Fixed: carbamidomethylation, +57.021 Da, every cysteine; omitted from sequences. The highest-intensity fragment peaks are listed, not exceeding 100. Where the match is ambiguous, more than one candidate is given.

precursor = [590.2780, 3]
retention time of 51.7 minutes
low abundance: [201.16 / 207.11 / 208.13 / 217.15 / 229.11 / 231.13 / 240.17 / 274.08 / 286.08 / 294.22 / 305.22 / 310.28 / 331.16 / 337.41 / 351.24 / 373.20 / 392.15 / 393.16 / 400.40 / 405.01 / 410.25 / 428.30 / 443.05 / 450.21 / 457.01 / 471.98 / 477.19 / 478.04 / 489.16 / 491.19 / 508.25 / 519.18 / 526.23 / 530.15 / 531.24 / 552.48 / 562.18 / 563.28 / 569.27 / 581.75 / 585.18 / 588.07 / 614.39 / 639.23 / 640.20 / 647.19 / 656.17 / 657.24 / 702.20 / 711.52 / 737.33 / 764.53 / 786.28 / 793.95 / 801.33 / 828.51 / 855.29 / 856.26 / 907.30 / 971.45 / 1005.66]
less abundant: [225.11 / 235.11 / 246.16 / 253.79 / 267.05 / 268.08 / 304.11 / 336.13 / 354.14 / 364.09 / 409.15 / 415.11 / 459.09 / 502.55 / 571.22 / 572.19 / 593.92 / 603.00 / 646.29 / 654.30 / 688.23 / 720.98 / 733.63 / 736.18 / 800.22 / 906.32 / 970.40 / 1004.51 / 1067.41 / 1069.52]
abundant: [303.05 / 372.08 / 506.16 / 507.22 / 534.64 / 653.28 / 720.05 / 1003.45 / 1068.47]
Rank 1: GGS[-18.0106]FFSHPGLM[+15.9949]FPSFR
Estimated confidence: probable
Other candidates: none
Elemental formula: C84H113N21O20S | Theoretical neutral mass: 1767.8191 Da | Backbone bonds with an ion: 9 of 15 | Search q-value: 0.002 | Species: Bacillus subtilis | Precursor neutral mass: 1767.812 Da
Peak labels:
253.79 → y4++
303.05 → a4
331.16 → b4
409.15 → y3
410.25 → y3 isotope
489.16 → y4-NH3
506.16 → y4
507.22 → y4 isotope
534.64 → y9++
603.00 → y10++
646.29 → y11++
653.28 → y5
654.30 → y5 isotope
702.20 → b7
720.05 → y12++
800.22 → y6
801.33 → y6 isotope
970.40 → y8
1067.41 → y9

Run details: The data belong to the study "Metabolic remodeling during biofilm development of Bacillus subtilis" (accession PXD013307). Species of origin: Bacillus subtilis subsp. subtilis NCIB 3610 = ATCC 6051 = DSM 10. Experimental condition: strain: NCIB 3610; material: pellicle biofilm cells; time: 32 h. Peptides were produced with trypsin as the protease. Peptide fragmentation: HCD. Fragment m/z values are accurate only to about 0.5.